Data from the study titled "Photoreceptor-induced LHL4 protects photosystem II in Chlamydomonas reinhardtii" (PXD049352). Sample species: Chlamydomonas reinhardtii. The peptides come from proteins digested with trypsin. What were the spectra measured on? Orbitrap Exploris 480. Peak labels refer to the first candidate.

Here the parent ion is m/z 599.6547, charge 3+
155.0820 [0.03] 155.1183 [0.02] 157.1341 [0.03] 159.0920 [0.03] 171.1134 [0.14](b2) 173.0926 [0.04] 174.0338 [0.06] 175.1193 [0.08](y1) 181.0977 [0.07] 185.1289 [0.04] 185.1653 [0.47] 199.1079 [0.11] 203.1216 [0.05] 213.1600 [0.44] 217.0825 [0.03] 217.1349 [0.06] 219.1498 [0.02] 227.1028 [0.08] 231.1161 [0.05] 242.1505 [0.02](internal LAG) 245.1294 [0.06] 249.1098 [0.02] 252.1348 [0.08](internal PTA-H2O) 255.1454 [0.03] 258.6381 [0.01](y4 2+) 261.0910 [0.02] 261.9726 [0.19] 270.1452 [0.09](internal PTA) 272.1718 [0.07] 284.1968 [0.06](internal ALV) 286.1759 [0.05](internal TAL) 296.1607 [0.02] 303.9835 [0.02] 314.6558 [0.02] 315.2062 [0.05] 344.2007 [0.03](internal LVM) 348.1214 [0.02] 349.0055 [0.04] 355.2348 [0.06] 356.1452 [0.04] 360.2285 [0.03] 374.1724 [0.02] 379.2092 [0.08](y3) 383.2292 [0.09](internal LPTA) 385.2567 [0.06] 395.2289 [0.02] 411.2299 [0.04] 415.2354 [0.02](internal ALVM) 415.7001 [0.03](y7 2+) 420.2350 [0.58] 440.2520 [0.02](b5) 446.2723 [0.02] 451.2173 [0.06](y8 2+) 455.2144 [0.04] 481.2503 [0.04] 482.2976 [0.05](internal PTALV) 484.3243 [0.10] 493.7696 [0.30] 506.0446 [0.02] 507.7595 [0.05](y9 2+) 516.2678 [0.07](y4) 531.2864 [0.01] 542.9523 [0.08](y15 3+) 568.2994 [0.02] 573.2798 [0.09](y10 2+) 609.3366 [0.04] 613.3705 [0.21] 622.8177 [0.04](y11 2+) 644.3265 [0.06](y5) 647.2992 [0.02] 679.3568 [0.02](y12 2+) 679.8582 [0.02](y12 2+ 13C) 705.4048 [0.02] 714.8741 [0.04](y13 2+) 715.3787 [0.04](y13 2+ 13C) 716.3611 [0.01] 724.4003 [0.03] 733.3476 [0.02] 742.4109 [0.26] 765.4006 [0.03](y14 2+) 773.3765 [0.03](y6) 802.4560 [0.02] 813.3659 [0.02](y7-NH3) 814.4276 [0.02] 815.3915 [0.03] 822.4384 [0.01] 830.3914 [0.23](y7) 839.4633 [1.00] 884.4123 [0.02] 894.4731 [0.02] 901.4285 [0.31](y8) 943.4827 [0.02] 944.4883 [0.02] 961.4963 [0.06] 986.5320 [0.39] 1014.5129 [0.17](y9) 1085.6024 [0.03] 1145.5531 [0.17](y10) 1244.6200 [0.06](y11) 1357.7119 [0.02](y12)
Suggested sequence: GLPTALVMLAGEQHGFR
P(correct): 99%
Next best: none
Modified residues: none
Chemical formula: C80H129N23O22S
Calculated mass: 1795.9403 Da
Error: +1.1 ppm
Share of listed intensity explained: 30%
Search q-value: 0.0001
Taxon: Chlamydomonas reinhardtii
Precursor neutral mass: 1795.942 Da
Probably co-isolated: LVFPEEVLPR [z=2] - b2 213.1600, y2 272.1718, b3 360.2285, y3 385.2567, y4 484.3243, y5 613.3705, y6 742.4109, y7 839.4633, y8 986.5320, y9 1085.6024